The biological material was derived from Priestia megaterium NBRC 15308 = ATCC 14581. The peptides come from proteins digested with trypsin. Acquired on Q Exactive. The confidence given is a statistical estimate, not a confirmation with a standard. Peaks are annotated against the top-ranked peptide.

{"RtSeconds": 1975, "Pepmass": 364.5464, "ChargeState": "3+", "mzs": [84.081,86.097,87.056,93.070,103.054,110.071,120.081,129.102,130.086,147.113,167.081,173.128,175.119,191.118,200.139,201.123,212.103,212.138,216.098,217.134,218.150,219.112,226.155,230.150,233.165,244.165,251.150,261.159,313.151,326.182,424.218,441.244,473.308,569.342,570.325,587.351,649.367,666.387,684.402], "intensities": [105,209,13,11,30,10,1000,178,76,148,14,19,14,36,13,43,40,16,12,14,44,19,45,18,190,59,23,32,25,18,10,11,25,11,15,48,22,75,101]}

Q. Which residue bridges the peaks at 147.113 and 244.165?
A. The peaks are 97.052 apart, matching proline (P) with residue mass 97.053.

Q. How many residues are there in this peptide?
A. Residue count: 9.

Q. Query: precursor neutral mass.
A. 1090.617 Da = 3 × (m/z − 1.00728).

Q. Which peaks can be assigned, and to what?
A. y1 (147.113), y2 (244.165), y4 (473.308), y5 (587.351), y6 (684.402), b2 (261.159), y1-H2O (129.102), y1-NH3 (130.086), y2-H2O (226.155), y5-H2O (569.342), y5-NH3 (570.325), y6-H2O (666.387), a2 (233.165), internal PN (212.103), internal TK-H2O (212.138), internal NT (216.098), internal TK (230.150), internal PNT (313.151), internal PNTK (441.244), imm. K-NH3 (84.081), imm. L/I (86.097), imm. N (87.056), imm. F (120.081)

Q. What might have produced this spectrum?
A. FLFPNTKPK, secure

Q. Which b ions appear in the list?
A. b2.

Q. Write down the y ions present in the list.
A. y1, y2, y4, y5 and y6.